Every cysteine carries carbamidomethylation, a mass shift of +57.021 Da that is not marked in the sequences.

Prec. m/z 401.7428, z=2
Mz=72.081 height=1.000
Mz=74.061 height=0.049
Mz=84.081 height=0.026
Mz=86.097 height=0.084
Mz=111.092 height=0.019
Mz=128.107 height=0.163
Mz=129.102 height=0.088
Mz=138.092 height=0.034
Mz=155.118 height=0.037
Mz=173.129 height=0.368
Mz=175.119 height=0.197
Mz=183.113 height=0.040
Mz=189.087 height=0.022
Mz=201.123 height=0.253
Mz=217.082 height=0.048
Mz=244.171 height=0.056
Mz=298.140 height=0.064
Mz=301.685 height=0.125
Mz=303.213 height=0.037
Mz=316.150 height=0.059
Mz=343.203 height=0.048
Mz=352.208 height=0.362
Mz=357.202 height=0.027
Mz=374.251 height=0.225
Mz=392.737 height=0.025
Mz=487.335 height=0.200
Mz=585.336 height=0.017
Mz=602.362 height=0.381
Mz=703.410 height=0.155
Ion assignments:
y1 +R 175.119
y2 +K 303.213
y3 +A 374.251
y4 +I 487.335
y4^2+ 244.171
y5 +D 602.362
y5^2+ 301.685
y6 +T 703.410
y6^2+ 352.208
b2 +VT 201.123
b3 +D 316.150
y5-17 585.336
y6-18^2+ 343.203
b2-18 183.113
b3-18 298.140
a2 173.129
prec-18^2+ 392.737
internal TD-28 189.087
internal TD 217.082
immonium V 72.081
immonium T 74.061
immonium K-17 84.081
immonium L/I 86.097
Peptide candidates:
* VTDIAKR (99%)
Modifications: none
Formula: C34H63N11O11
Theoretical neutral mass: 801.4709 Da
Explained intensity: 91%
Bond coverage: 6 of 6
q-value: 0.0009
Species: Drosophila melanogaster
Precursor neutral mass: 801.471 Da
Residues whose order the peaks leave open: none

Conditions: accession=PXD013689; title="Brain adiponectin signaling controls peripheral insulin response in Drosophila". This sample is of Drosophila melanogaster origin. Conditions of this sample: material: whole larvae lysate; extract: anti-Myc immunoprecipitation. The peptides result from digestion with trypsin. Spectrometer: Q Exactive.